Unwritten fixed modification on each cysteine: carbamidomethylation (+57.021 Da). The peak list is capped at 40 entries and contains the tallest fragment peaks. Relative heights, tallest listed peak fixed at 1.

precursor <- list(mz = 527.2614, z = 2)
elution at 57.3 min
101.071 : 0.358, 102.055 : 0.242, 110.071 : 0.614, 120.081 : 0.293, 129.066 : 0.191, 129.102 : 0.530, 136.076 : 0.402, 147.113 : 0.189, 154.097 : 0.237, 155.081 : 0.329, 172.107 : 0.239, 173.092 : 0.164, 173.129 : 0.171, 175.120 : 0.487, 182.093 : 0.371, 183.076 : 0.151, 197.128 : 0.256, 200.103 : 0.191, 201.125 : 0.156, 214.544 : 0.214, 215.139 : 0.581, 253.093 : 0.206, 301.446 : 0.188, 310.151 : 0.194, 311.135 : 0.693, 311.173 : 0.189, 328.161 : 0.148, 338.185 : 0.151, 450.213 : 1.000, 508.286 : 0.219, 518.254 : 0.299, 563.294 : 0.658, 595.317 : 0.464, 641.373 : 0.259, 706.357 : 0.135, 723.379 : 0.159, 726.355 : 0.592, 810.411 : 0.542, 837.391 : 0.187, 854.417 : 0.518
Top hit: QAQYLGMSR
How sure: 0.99
Also possible: none in contention
PTMs: none | Formula: C44H72N14O14S | Error: +0.9 ppm | Share of listed intensity explained: 49% | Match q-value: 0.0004 | Measured neutral mass: 1052.508 Da | Order not fixed by the main ion series: Q1-A2, G6-S8
Fragment assignments:
101.071 : 0.358 = a1+, 102.055 : 0.242 = none, 110.071 : 0.614 = none, 120.081 : 0.293 = none, 129.066 : 0.191 = none, 129.102 : 0.530 = none, 136.076 : 0.402 = Y immonium, 147.113 : 0.189 = none, 154.097 : 0.237 = none, 155.081 : 0.329 = none, 172.107 : 0.239 = a2+, 173.092 : 0.164 = none, 173.129 : 0.171 = none, 175.120 : 0.487 = y1+, 182.093 : 0.371 = b2-H2O+, 183.076 : 0.151 = b2-NH3+, 197.128 : 0.256 = none, 200.103 : 0.191 = b2+, 201.125 : 0.156 = none, 214.544 : 0.214 = none, 215.139 : 0.581 = none, 253.093 : 0.206 = none, 301.446 : 0.188 = none, 310.151 : 0.194 = b3-H2O+, 311.135 : 0.693 = b3-NH3+, 311.173 : 0.189 = none, 328.161 : 0.148 = b3+, 338.185 : 0.151 = none, 450.213 : 1.000 = y4+, 508.286 : 0.219 = none, 518.254 : 0.299 = precursor-H2O++, 563.294 : 0.658 = y5+, 595.317 : 0.464 = none, 641.373 : 0.259 = none, 706.357 : 0.135 = none, 723.379 : 0.159 = none, 726.355 : 0.592 = y6+, 810.411 : 0.542 = none, 837.391 : 0.187 = y7-NH3+, 854.417 : 0.518 = y7+

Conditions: Species: Sus scrofa domesticus. The proteins had been digested by trypsin. These are HCD spectra acquired on Q Exactive HF.